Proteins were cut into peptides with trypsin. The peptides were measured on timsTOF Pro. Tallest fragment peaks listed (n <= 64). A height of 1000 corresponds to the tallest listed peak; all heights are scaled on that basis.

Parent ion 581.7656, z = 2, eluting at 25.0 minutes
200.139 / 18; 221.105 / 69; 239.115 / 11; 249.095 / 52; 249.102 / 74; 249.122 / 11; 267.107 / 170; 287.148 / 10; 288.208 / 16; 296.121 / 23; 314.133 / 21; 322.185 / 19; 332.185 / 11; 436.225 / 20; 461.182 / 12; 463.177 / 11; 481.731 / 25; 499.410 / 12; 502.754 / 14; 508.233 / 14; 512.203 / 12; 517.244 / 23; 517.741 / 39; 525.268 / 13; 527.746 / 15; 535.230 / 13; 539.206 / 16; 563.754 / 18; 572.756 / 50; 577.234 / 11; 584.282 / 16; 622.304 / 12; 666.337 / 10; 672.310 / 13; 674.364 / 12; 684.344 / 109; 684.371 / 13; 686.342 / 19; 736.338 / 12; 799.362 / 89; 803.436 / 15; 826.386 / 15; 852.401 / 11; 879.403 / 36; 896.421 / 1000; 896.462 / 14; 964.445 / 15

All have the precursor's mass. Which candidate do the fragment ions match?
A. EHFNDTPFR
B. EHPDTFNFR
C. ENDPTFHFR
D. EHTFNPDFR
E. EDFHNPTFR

(B)

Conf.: 99%
Peaks accounted for: 322.185 = y2, 436.225 = y3, 684.344 = y5, 799.362 = y6, 896.421 = y7, 517.244 = y8^2+, 267.107 = b2, 666.337 = y5-H2O, 879.403 = y7-NH3, 508.233 = y8-H2O^2+, 249.095 = b2-H2O, 461.182 = b4-H2O, 239.115 = a2, 572.756 = prec-H2O^2+, 249.122 = internal-TF, 296.121 = internal-PDT-H2O, 314.133 = internal-PDT